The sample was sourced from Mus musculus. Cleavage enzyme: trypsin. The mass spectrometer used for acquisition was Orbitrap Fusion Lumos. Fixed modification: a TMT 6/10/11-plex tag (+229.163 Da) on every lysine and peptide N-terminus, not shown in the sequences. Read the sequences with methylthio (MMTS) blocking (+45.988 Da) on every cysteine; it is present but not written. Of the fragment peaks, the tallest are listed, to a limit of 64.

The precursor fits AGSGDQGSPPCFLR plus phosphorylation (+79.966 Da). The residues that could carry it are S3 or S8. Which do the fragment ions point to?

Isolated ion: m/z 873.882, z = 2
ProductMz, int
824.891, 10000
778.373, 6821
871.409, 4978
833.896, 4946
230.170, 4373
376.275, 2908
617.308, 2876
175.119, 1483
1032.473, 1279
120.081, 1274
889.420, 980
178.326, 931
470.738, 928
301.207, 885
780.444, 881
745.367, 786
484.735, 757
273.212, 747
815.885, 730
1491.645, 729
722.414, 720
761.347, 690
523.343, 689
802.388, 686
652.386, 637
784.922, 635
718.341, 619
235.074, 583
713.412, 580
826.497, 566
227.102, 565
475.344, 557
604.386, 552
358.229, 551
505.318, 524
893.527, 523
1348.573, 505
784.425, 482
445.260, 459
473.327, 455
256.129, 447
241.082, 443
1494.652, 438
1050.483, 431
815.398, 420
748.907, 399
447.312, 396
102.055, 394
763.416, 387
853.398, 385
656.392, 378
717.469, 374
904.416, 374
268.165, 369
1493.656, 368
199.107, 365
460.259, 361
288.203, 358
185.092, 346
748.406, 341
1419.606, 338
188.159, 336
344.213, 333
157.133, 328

Ion(s) b5 at 617.308, b6 at 745.367 and b7 at 802.388: match for S8, no match for S3. The modification resides on S8; written in full, AGSGDQGS(+79.97)PPCFLR.

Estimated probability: 0.99
Assigned peaks: imm. F = 120.08, y1 = 175.12, intact tag = 230.17, a1 = 273.21, y2 = 288.20, b1 = 301.21, b2 = 358.23, b3 = 445.26, b5 = 617.31, b6 = 745.37, y6-NH3 = 761.35, y6 = 778.37, b7 = 802.39, p-H3PO4(2+) = 824.89, b8-H3PO4 = 871.41, y8-H3PO4 = 904.42, y9-H3PO4 = 1032.47, y13-H3PO4 = 1348.57